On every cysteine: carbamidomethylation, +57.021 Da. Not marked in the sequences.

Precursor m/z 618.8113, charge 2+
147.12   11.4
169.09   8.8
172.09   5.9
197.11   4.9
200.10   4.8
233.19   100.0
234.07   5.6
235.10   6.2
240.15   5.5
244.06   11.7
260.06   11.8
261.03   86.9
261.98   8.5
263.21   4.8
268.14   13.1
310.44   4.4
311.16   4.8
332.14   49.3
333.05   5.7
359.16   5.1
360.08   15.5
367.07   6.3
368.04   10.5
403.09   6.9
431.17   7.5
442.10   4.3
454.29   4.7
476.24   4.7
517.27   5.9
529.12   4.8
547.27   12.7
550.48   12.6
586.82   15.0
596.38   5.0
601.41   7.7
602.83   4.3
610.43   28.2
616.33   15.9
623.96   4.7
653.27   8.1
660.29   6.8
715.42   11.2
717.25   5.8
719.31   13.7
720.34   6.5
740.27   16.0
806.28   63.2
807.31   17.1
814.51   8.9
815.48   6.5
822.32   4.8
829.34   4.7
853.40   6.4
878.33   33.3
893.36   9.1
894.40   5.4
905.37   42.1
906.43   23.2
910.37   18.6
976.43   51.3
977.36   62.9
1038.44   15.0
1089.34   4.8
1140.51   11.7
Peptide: M[+15.9949]LAVSGDASEIK
Confidence: 99%
PTMs: oxidation on M1; Formula: C51H89N13O20S; Precursor error: +1.0 ppm; Intensity explained: 60%; Bonds covered: 8 of 11; Protein: Antioxidant, AhpC/TSA family (HMPREF0389_00768, D6GPZ4); Location: 15-26; Observed mass: 1235.608 Da
Fragment matches:
147.12   11.4 "y1"
169.09   8.8 "?"
172.09   5.9 "?"
197.11   4.9 "?"
200.10   4.8 "?"
233.19   100.0 "a2"
234.07   5.6 "?"
235.10   6.2 "?"
240.15   5.5 "?"
244.06   11.7 "b2-NH3"
260.06   11.8 "y2"
261.03   86.9 "b2"
261.98   8.5 "?"
263.21   4.8 "?"
268.14   13.1 "?"
310.44   4.4 "?"
311.16   4.8 "?"
332.14   49.3 "b3"
333.05   5.7 "?"
359.16   5.1 "?"
360.08   15.5 "y7 2+"
367.07   6.3 "?"
368.04   10.5 "?"
403.09   6.9 "a4"
431.17   7.5 "b4"
442.10   4.3 "?"
454.29   4.7 "?"
476.24   4.7 "y4"
517.27   5.9 "?"
529.12   4.8 "?"
547.27   12.7 "y5"
550.48   12.6 "?"
586.82   15.0 "?"
596.38   5.0 "?"
601.41   7.7 "?"
602.83   4.3 "?"
610.43   28.2 "?"
616.33   15.9 "?"
623.96   4.7 "?"
653.27   8.1 "?"
660.29   6.8 "?"
715.42   11.2 "?"
717.25   5.8 "?"
719.31   13.7 "y7"
720.34   6.5 "y7 M+1"
740.27   16.0 "?"
806.28   63.2 "y8"
807.31   17.1 "y8 M+1"
814.51   8.9 "?"
815.48   6.5 "?"
822.32   4.8 "?"
829.34   4.7 "?"
853.40   6.4 "?"
878.33   33.3 "?"
893.36   9.1 "?"
894.40   5.4 "?"
905.37   42.1 "y9"
906.43   23.2 "y9 M+1"
910.37   18.6 "?"
976.43   51.3 "y10"
977.36   62.9 "b10"
1038.44   15.0 "?"
1089.34   4.8 "?"
1140.51   11.7 "?"

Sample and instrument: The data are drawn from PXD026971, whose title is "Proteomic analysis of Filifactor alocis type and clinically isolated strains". The sample under study is from Filifactor alocis. Experimental condition: material: cells; medium: fastidious anaerobe agar; time: 3 days; extract: tryptic digest (PreOmics iST). The enzyme used for digestion was trypsin. Instrument: Orbitrap Fusion, HCD. Fragment m/z values are accurate only to about 0.5.